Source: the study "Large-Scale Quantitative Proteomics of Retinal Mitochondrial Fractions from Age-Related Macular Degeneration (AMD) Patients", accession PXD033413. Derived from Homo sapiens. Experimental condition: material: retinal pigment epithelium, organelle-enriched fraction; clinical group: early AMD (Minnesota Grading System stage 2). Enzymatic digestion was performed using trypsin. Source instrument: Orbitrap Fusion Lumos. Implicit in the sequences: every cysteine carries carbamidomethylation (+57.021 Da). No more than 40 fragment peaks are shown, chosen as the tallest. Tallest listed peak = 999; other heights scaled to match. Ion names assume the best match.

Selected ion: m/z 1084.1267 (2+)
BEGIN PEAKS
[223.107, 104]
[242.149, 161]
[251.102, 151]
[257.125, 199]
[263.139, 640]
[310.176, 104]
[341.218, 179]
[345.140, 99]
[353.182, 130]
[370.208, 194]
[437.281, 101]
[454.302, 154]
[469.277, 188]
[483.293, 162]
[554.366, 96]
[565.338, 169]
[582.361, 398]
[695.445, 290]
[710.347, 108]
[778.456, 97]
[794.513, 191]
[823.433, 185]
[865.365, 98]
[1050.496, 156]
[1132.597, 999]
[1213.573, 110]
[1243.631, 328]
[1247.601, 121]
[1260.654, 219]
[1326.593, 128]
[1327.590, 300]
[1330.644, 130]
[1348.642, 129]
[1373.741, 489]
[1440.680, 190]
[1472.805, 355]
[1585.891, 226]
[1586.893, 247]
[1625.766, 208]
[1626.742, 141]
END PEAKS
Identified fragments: y2 +YK 310.176; y9 1132.597; y10 +Q 1260.654; y11 +L 1373.741; y12 +V 1472.805; y13 +L 1585.891; b3 +VLQ 341.218; b4 +Q 469.277; b5 +L 582.361; b6 +L 695.445; b7 +V 794.513; y10-NH3 1243.631; b5-NH3 565.338; a5 554.366; internal LQ 242.149; internal QQ 257.125; internal LQQ 370.208; internal QLLV 454.302; internal LQQL 483.293; internal PEQQLN 710.347; y13 iso1 1586.893
First choice: VLQQLLVLQPEQQLNIYK (99%)
Bond coverage: 8 of 17
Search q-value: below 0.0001
Protein: Phosphatidate cytidylyltransferase 1 (CDS1, Q92903)
Position in protein: 426-443
Organism: Homo sapiens
Measured neutral mass: 2166.239 Da
Order not shown by the fragments: V1-Q3, P10-I16, Y17-K18